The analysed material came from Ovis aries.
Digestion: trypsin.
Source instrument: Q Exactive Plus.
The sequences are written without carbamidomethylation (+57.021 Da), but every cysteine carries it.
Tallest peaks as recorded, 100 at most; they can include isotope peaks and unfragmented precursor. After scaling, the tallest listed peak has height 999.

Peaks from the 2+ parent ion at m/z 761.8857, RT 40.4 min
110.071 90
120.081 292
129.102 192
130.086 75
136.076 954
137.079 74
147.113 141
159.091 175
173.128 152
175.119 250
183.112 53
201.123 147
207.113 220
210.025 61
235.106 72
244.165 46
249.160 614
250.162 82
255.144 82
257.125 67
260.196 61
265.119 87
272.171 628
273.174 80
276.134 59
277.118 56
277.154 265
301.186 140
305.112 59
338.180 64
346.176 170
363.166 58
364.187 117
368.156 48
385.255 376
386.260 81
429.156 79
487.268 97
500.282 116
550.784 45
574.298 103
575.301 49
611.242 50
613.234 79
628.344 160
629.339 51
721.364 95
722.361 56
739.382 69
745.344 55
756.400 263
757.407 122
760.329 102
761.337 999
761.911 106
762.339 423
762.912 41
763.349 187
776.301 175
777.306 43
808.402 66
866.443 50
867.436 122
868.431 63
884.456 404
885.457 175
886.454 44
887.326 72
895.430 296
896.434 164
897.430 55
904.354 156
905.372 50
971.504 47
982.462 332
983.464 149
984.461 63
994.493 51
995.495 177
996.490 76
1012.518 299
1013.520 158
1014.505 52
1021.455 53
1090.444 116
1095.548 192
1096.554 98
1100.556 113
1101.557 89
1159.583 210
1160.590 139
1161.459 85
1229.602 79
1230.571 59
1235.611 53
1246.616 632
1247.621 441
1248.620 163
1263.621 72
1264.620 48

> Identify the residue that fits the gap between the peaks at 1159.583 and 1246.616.
Taking the difference yields 87.033, in agreement with serine (S), residue mass 87.032.

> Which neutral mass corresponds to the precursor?
The expression (m/z − 1.00728) × 2 evaluates to 1521.757 Da.

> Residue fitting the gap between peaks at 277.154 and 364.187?
The separation is 87.033, consistent with serine (S) at residue mass 87.032.

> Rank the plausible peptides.
1. YLSFQQQQDIPR	0.99

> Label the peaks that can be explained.
immonium F = 120.08, immonium Y = 136.08, immonium Y 13C = 137.08, int LS-CO = 173.13, y(1) = 175.12, int LS-H2O = 183.11, int LS = 201.12, int SF-CO = 207.11, int SF = 235.11, a(2) = 249.16, a(2) 13C = 250.16, y(2)-NH3 = 255.14, int QQ = 257.13, y(2) = 272.17, y(2) 13C = 273.17, int FQ = 276.13, b(2) = 277.15, b(3)-H2O = 346.18, int SFQ = 363.17, b(3) = 364.19, y(3) = 385.26, y(3) 13C = 386.26, y(4) = 500.28, y(5) = 628.34, y(6) = 756.40, y(6) 13C = 757.41, y(7)-H2O = 866.44, y(7)-NH3 = 867.44, y(7) = 884.46, y(7) 13C = 885.46, y(7) 13C2 = 886.45, b(7) = 895.43, b(7) 13C = 896.43, b(7) 13C2 = 897.43, y(8)-NH3 = 995.50, y(8)-NH3 13C = 996.49, y(8) = 1012.52, y(8) 13C = 1013.52, y(9) = 1159.58, y(9) 13C = 1160.59, y(10) = 1246.62, y(10) 13C = 1247.62, y(10) 13C2 = 1248.62

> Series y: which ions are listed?
y1, y2, y3, y4, y5, y6, y7, y8, y9 and y10.